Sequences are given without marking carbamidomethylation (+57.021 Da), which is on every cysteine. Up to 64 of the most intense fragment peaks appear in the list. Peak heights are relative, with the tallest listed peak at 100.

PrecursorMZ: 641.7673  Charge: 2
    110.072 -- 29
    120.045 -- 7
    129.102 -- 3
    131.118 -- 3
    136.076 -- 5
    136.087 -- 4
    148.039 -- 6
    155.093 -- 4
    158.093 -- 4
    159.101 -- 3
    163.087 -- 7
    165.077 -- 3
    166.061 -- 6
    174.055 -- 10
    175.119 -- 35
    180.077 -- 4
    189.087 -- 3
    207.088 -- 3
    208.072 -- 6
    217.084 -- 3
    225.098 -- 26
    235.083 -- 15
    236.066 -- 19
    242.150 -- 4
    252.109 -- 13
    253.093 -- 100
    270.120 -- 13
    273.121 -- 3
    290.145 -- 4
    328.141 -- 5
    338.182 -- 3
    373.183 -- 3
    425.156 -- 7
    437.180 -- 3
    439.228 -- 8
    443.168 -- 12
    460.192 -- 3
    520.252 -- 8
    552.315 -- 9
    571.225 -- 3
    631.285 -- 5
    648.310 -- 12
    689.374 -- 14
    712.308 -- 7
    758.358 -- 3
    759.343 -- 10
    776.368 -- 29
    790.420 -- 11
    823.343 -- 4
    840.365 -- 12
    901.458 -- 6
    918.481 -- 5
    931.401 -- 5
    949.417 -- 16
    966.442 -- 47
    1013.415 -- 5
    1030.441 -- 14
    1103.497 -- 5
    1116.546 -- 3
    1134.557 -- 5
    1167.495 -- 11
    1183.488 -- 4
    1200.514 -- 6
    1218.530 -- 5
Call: DHW[Trp->Kynurenin]QQFM[Oxidation]DR
Est. probability: 90%
PTMs: oxidation to kynurenine on W3 and oxidation on M7
Calculated monoisotopic mass: 1281.5197 Da
Share of listed intensity explained: 62%
Bond coverage: 7 of 8
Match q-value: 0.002
Order taken from the database: Q5-F6
Peak identities:
253.093,b2
966.442,y7-CH4SO
175.119,y1
776.368,y6-CH4SO
110.072,imm(H)
225.098,a2
235.083,b2-H2O
1030.441,y7
443.168,b3
840.365,y6
648.310,y5-CH4SO
1167.495,y8
520.252,y4-CH4SO
425.156,b3-H2O
712.308,y5
1013.415,y7-NH3
328.141,internal HW[Trp->Kynurenin]
1103.497,y8-CH4SO
290.145,y2
823.343,y6-NH3
158.093,y1-NH3
373.183,y3-CH4SO
571.225,b4
273.121,y2-NH3
437.180,y3

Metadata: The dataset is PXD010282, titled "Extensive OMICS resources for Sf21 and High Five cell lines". Organisms in this study: Spodoptera frugiperda and Trichoplusia ni. Experimental condition: strain: Sf21; material: cells; extract: tryptic peptides, high pH reversed-phase prefractionated; method: MaxQuant Andromeda peak list, HCD FTMS. Protease for the digest: trypsin. Peaks come from MaxQuant's processed lists, in which most multiply charged fragments are given as 1+.